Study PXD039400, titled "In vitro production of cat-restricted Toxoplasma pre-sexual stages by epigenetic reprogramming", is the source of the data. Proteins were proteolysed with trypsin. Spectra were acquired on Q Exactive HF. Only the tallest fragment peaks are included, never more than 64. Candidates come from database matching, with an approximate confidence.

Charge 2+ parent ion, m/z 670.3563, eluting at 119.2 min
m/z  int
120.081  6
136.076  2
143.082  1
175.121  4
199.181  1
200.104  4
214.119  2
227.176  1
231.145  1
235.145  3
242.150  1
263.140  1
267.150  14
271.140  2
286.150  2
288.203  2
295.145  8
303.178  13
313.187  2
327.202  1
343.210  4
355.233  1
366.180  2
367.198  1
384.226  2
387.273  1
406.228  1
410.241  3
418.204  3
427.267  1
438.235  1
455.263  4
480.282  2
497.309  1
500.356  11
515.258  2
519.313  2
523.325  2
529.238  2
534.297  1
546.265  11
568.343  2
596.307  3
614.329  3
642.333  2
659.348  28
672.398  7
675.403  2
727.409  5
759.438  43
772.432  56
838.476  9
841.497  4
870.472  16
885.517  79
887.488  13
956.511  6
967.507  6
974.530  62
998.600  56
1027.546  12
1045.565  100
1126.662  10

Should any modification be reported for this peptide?
None.

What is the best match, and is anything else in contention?
FFASQSGDLVLR
Confidence: secure, 99%

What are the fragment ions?
y10 1045.565, y9 974.530, y7 759.438, y8-NH3 870.472, a2 267.150, y10-H2O 1027.546, y4 500.356, b2 295.145, y6 672.398, F immonium 120.081, y9-H2O 956.511, y1 175.121, b3 366.180, y2 288.203, y3 387.273
Probably mixed in: AAAQLLLLQDQR, 2+, precursor 670.39. Ions: b2 143.082, b3 214.119, y2 303.178, y3 418.204, b5 455.263, y4 546.265, b6 568.343, y5 659.348, y6 772.432, y7 885.517, y8 998.600, y9 1126.662